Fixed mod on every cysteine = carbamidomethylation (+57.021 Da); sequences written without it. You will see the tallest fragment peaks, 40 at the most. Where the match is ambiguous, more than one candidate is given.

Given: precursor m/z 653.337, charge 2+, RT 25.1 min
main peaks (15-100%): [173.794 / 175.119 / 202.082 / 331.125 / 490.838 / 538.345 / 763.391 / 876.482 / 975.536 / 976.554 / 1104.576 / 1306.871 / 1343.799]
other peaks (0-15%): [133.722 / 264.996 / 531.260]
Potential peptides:
- SNEVLTETKER | confident
Monoisotopic mass: 1304.6572 Da; Matched intensity: 69%; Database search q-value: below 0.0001; Organism: Bacillus atrophaeus; Residues the ladder does not order: S1-N2, T6-E10
Annotated peaks: y7 at 876.482, y6 at 763.391, b2 at 202.082, b3 at 331.125, y8 at 975.536, y1 at 175.119, y9 at 1104.576

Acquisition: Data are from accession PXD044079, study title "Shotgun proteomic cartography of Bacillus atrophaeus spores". Taxon: Bacillus atrophaeus ATCC 9372. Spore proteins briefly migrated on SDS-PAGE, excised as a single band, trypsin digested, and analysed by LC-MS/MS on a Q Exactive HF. The proteins had been digested by trypsin. Measured on Q Exactive HF.